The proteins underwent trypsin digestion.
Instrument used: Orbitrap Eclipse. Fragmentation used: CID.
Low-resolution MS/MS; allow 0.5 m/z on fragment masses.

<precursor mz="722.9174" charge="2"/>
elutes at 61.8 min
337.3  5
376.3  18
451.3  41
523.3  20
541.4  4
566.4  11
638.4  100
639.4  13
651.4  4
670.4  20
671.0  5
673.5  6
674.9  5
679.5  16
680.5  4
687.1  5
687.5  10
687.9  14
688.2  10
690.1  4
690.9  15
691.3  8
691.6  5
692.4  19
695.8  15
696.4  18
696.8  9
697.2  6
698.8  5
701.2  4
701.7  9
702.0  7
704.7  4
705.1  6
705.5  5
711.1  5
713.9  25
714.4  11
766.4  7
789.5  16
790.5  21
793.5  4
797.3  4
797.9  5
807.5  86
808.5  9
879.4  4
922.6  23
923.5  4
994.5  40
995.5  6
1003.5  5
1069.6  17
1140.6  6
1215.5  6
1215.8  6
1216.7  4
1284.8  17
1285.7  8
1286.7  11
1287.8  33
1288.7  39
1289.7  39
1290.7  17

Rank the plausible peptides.
(+304.21)-AFDQIDK(+304.21) (confident)

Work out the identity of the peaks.
b1 (376.3) | y1 (451.3) | b2 (523.3) | y2 (566.4) | b3 (638.4) | b3 13C (639.4) | y3 (679.5) | y3 13C (680.5) | parent-H2O²⁺ (713.9) | b4 (766.4) | y4-H2O (789.5) | y4-NH3 (790.5) | y4 (807.5) | y4 13C (808.5) | b5 (879.4) | y5 (922.6) | y5 13C (923.5) | b6 (994.5) | b6 13C (995.5) | y6 (1069.6)

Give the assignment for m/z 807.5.
Ion: y4. m/z: 807.5. Corresponds to the last 4 residues (QIDK), charge 1+.